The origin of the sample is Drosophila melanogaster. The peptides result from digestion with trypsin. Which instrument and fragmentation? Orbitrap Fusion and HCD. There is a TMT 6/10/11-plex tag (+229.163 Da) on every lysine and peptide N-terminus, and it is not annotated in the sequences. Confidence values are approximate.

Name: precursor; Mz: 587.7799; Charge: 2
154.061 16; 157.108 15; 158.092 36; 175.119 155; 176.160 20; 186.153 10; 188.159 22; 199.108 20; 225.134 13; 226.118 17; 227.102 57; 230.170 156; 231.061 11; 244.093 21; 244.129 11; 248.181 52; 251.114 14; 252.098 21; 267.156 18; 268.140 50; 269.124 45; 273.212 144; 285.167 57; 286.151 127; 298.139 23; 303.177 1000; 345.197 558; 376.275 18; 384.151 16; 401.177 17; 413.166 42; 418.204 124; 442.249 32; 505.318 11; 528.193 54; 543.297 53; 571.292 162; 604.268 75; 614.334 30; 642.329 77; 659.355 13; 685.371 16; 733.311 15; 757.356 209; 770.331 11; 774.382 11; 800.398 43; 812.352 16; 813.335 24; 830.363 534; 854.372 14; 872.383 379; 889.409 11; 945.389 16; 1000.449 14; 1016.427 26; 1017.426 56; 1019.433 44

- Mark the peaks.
  175.119 (y1); 303.177 (y2); 418.204 (y3); 604.268 (y5); 733.311 (y6); 830.363 (y7); 345.197 (b1); 442.249 (b2); 571.292 (b3); 642.329 (b4); 757.356 (b5); 872.383 (b6); 1000.449 (b7); 157.108 (y1-H2O); 158.092 (y1-NH3); 285.167 (y2-H2O); 286.151 (y2-NH3); 401.177 (y3-NH3); 812.352 (y7-H2O); 813.335 (y7-NH3); 854.372 (b6-H2O); 543.297 (a3); 614.334 (a4); 199.108 (int PE-CO); 227.102 (int PE); 231.061 (int DD); 244.093 (int DQ); 298.139 (int PEA); 413.166 (int PEAD); 528.193 (int PEADD); 230.170 (intact tag)

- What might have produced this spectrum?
  DPEADDQR
Reliability: 0.99
Next best: none close